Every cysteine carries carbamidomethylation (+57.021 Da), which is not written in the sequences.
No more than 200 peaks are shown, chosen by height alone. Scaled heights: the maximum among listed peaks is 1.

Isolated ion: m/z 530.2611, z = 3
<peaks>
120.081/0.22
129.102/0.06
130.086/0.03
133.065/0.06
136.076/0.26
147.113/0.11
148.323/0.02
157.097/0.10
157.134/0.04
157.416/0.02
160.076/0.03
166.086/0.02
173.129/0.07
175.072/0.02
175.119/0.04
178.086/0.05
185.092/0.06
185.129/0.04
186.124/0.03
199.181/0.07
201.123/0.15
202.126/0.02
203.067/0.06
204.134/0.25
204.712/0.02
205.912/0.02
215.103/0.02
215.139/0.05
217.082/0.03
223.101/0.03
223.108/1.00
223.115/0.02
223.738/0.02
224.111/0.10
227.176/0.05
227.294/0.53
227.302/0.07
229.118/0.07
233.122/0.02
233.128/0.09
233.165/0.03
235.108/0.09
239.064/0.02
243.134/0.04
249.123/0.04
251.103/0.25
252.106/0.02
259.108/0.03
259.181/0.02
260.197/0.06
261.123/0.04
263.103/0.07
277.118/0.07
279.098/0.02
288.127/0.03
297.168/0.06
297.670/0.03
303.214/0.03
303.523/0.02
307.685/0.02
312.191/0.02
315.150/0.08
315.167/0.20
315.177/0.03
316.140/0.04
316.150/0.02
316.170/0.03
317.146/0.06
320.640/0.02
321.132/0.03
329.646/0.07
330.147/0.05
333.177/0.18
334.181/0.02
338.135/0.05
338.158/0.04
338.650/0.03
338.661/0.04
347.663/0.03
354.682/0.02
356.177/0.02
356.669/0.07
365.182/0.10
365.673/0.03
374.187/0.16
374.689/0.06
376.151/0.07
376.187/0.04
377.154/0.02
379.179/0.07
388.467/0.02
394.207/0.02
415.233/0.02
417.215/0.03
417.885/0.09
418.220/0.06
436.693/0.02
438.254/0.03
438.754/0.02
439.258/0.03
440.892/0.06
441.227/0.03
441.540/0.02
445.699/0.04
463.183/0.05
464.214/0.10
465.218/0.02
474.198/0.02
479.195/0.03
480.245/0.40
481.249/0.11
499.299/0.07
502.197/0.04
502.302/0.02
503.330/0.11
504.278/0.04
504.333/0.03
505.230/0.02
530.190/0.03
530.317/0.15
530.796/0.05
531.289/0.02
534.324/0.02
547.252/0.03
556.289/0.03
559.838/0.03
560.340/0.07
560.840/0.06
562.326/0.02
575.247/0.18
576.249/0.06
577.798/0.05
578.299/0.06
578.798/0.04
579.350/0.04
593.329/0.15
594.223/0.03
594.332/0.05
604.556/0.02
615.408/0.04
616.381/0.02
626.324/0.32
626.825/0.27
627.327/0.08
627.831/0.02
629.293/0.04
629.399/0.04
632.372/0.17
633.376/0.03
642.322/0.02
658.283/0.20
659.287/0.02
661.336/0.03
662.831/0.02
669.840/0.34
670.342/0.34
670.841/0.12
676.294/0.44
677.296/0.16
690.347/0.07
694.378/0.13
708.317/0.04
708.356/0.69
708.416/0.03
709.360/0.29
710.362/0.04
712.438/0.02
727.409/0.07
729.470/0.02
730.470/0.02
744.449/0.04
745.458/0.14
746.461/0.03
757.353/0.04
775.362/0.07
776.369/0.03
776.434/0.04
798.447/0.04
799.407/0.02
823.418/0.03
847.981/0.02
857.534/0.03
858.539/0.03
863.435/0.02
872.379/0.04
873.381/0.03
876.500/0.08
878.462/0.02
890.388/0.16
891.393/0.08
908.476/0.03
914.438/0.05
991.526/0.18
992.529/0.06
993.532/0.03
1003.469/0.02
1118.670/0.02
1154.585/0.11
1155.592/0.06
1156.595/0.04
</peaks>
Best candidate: SYSPYDMLESIRK
Match probability: 99%
Calculated mass: 1587.7603 Da; Cleavages seen: 10 of 12; Order not fixed by the main ion series: S1-Y2, S10-I11
Peak assignments: [(223.108, "a2"), (669.840, "y11²⁺"), (670.342, "y11²⁺ M+1"), (626.324, "y10²⁺"), (626.825, "y10²⁺ M+1"), (136.076, "immonium Y"), (251.103, "b2"), (991.526, "y8"), (632.372, "y5"), (745.458, "y6"), (670.841, "y11²⁺ M+2"), (147.113, "y1"), (1154.585, "y9"), (503.330, "y4"), (224.111, "a2 M+1"), (417.885, "y10³⁺"), (876.500, "y7"), (627.327, "y10²⁺ M+2"), (376.151, "internal-PYD"), (578.299, "y9²⁺ M+1"), (992.529, "y8 M+1"), (418.220, "y10³⁺ M+1"), (129.102, "y1-H2O"), (1155.592, "y9 M+1"), (577.798, "y9²⁺"), (463.183, "internal-SPYD"), (338.135, "b3"), (578.798, "y9²⁺ M+2"), (1156.595, "y9 M+2"), (303.214, "y2"), (993.532, "y8 M+2"), (746.461, "y6 M+1"), (633.376, "y5 M+1"), (504.333, "y4 M+1"), (130.086, "y1-NH3"), (627.831, "y10²⁺ M+3"), (252.106, "b2 M+1"), (307.685, "y5-H2O²⁺"), (377.154, "internal-PYD M+1")]

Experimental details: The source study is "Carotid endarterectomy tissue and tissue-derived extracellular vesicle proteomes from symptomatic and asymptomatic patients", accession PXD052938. The analysed material came from Homo sapiens. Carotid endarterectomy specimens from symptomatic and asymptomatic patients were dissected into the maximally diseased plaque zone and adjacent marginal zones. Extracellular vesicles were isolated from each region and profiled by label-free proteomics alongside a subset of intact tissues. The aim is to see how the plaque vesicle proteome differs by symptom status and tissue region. Peptides were produced with trypsin as the protease. These are HCD spectra acquired on Orbitrap Exploris 480.